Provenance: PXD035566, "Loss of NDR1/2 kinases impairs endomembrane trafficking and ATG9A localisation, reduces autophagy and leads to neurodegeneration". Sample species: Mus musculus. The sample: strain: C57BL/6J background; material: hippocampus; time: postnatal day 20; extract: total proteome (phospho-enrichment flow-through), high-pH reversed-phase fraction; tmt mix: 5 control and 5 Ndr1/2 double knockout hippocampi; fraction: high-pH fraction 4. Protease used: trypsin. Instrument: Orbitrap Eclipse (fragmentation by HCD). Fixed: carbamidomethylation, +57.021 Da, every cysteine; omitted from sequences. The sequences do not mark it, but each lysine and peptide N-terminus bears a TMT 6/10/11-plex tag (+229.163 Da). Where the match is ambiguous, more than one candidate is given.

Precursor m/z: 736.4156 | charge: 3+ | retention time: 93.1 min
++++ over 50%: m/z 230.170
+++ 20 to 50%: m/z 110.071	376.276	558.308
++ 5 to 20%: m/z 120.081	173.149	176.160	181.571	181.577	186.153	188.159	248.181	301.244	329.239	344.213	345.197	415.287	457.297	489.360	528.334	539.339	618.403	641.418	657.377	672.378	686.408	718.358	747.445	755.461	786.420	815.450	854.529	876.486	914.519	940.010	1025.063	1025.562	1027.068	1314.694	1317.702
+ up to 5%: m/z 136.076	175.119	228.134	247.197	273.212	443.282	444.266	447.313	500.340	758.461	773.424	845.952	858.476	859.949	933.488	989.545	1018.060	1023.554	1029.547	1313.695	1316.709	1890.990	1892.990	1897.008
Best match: VQAINVSSRFEEEIK
P(correct): 99%
PTMs: only the fixed ones
Chemical formula: C92[13C]8H165N23[15N]2O30
Theoretical neutral mass: 2206.2363 Da
Mass error: -5.1 ppm
Matched intensity: 53%
Bonds covered: 12 of 14
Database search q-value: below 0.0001
Source protein: EF-hand domain-containing protein D2 (Efhd2, Q9D8Y0)
Position in protein: 198-212
Organism: Mus musculus
Neutral mass: 2206.225 Da
Stretches of unproven order: S7-R9
Ion assignments:
230.170  cleaved tag
376.276  y1
528.334  b3
457.297  b2
329.239  b1
301.244  a1
489.360  y2
755.461  b5
641.418  b4
786.420  b12-18^2
120.081  imm F
940.010  y14^2
747.445  y4
876.486  y5
618.403  y3
854.529  b6
657.377  b10-18^2
500.340  a3
1023.554  y6
859.949  b13^2
858.476  y5-18